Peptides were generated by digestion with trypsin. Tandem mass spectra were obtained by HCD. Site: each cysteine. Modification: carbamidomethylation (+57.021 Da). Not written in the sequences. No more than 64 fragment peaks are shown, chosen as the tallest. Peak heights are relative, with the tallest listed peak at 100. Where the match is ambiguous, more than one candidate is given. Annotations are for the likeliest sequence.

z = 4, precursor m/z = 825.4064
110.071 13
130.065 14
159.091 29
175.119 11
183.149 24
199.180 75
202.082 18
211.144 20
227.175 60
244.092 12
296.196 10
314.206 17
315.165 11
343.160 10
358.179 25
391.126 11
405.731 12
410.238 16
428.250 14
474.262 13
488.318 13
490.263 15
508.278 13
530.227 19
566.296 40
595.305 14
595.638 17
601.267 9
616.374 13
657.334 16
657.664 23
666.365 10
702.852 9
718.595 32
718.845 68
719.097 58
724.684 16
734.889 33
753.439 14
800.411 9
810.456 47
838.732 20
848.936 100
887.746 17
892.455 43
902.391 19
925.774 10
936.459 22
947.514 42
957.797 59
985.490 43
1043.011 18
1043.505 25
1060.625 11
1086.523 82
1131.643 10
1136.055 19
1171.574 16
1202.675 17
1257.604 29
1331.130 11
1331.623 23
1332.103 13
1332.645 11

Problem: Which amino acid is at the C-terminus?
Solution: Arginine, i.e. R.

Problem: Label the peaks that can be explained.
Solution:
ion	m/z
y1	175.119
y4	488.318
y5	616.374
y6	753.439
y7	810.456
y7++	405.731
y8	947.514
y8++	474.262
y10	1131.643
y11	1202.675
y12++	666.365
y13++	734.889
y13+++	490.263
y14++	800.411
y15++	848.936
y15+++	566.296
y16++	892.455
y16+++	595.305
y17++	985.490
y17+++	657.334
y18++	1043.011
y19++	1086.523
y19+++	724.684
y20++	1136.055
y21++	1171.574
y23++	1257.604
y23+++	838.732
y24++	1331.130
y24+++	887.746
y26+++	957.797
b2	227.175
b3	314.206
b4	428.250
b3-H2O	296.196
b4-H2O	410.238
b5-NH3	508.278
a2	199.180
internal PL-CO	183.149
internal SN	202.082
internal PL	211.144
internal GDA	244.092
internal LSN	315.165
internal GDAV	343.160
internal PLM(ox)	358.179
internal M(ox)GDA	391.126
internal PLM(ox)GD	530.227
internal PLM(ox)GDA	601.267
Imm-H	110.071
Imm-W	159.091
y16+++ 13C	595.638
y17+++ 13C	657.664
y18++ 13C	1043.505
y24++ 13C	1331.623

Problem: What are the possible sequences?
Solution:
- LLSNPLM(ox)GDAVSDWSPMHEAAIHGHQLSLR - 0.99

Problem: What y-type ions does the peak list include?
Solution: y1, y4, y5, y6, y7, y8, y10, y11, y12, y13, y14, y15, y16, y17, y18, y19, y20, y21, y23, y24 and y26.